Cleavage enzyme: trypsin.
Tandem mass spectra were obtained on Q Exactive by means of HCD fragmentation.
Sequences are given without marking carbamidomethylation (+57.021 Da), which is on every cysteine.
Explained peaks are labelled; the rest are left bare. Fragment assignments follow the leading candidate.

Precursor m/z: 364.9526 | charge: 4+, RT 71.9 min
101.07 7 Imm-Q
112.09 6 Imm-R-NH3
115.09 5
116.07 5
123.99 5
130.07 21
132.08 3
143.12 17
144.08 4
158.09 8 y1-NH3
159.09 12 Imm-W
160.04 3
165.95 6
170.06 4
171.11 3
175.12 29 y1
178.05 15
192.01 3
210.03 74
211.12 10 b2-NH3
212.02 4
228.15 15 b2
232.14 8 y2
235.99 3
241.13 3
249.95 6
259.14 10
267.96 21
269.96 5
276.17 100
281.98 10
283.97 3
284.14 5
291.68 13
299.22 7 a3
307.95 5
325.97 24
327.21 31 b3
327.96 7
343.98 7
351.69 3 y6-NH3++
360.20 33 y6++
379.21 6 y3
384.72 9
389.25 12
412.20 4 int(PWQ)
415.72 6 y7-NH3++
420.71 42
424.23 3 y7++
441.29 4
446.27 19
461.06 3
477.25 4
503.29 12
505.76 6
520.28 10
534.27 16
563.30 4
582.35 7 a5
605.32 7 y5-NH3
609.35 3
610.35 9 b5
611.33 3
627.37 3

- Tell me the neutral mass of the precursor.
  1455.781 Da [(m/z − 1.00728) × 4].

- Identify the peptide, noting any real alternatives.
  ARVPWQPSRFGR
Match probability: 95%